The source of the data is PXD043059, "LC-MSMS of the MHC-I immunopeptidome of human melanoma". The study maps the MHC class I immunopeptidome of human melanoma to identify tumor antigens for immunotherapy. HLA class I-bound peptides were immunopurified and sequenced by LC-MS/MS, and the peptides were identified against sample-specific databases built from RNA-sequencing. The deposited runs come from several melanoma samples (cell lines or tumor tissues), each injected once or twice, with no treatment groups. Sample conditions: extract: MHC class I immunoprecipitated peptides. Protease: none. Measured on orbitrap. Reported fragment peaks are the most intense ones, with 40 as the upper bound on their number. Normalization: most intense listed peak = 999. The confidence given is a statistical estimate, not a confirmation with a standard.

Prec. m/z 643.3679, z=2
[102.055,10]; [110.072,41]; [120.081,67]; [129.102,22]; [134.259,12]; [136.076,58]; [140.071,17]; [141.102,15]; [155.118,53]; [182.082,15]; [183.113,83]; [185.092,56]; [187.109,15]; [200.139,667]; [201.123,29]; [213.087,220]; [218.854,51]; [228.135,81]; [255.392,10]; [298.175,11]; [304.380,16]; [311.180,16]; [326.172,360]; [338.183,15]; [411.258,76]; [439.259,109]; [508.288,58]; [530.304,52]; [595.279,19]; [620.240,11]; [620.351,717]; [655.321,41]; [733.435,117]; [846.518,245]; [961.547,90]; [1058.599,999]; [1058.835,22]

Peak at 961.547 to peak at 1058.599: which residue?
Gap of 97.052 observed, consistent with residue mass 97.053 for proline (P).

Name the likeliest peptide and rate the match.
NIPDLLPGRKY
Conf.: 99%
Competing matches: n/a

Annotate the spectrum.
| m/z | ion |
|---|---|
| 1058.599 | y9+ |
| 620.351 | y5+ |
| 200.139 | a2+ |
| 326.172 | internal IPD |
| 846.518 | y7+ |
| 213.087 | internal PD |
| 733.435 | y6+ |
| 961.547 | y8+ |
| 228.135 | b2+ |
| 136.076 | imm(Y) |
| 185.092 | internal PD-CO |
| 311.180 | internal PGR |
| 182.082 | y1+ |